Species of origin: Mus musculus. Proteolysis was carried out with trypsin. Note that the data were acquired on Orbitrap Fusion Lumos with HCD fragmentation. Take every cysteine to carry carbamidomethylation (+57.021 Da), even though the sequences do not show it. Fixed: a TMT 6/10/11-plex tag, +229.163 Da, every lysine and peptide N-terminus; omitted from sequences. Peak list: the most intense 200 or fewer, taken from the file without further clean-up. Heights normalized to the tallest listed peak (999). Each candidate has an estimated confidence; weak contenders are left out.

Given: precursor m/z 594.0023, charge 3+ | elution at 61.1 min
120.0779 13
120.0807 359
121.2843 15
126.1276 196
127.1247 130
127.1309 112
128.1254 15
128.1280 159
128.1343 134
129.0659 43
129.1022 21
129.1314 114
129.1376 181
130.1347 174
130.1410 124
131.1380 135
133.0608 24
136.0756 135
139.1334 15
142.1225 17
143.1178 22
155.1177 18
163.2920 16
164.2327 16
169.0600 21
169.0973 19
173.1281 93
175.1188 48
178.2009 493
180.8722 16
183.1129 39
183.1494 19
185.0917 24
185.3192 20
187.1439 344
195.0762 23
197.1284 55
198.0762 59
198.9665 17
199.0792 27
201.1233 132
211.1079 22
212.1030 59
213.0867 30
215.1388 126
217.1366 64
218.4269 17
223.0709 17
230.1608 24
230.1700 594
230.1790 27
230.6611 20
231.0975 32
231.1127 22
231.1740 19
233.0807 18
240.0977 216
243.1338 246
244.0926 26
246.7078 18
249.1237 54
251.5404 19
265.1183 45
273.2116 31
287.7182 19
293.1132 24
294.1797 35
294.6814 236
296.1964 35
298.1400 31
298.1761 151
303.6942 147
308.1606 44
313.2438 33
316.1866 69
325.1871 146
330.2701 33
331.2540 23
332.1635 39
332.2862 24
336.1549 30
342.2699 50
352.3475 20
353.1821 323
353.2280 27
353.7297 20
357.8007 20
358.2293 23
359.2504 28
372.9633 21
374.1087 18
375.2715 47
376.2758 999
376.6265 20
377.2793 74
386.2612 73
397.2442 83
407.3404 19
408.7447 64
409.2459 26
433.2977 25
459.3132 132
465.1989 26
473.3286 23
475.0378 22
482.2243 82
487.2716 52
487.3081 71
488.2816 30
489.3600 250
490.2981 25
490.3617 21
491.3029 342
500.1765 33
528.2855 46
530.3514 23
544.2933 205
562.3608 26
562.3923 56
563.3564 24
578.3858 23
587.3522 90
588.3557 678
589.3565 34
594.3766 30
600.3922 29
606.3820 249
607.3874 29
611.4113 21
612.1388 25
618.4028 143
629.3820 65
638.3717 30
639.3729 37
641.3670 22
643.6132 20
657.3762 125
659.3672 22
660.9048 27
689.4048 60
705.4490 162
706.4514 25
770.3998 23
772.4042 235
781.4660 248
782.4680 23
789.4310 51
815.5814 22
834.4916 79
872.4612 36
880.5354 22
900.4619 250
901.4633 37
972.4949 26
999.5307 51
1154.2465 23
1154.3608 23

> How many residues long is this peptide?
Peptide length = 12 residues.

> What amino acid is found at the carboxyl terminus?
The residue is lysine (K).

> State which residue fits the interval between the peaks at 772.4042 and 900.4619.
Between the peaks lies a gap of 128.0577, matching glutamine (Q), for which the residue mass is 128.0586.

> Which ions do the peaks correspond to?
* 376.2758 = y1 +K
* 489.3600 = y2 +L
* 618.4028 = y3 +E
* 781.4660 = y4 +Y
* 880.5354 = y5 +V
* 358.2293 = b2 +AG
* 487.2716 = b3 +E
* 544.2933 = b4 +G
* 657.3762 = b5 +L
* 772.4042 = b6 +D
* 900.4619 = b7 +Q
* 999.5307 = b8 +V
* 359.2504 = y1-NH3
* 600.3922 = y3-H2O
* 639.3729 = b5-H2O
* 273.2116 = a1
* 629.3820 = a5
* 244.0926 = int. GEG
* 136.0756 = immonium Y
* 230.1700 = cleaved tag
* 126.1276 = tag reporter
* 127.1247 = tag reporter
* 127.1309 = tag reporter
* 128.1254 = tag reporter
* 128.1280 = tag reporter
* 128.1343 = tag reporter
* 129.1314 = tag reporter
* 129.1376 = tag reporter
* 130.1347 = tag reporter
* 130.1410 = tag reporter
* 131.1380 = tag reporter
* 377.2793 = y1+i
* 490.3617 = y2+i
* 782.4680 = y4+i
* 901.4633 = b7+i

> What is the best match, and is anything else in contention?
AGEGLDQVYELK (confident)

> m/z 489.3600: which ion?
The m/z 489.3600 peak is y2, meaning the last 2 residues (LK), charge 1+.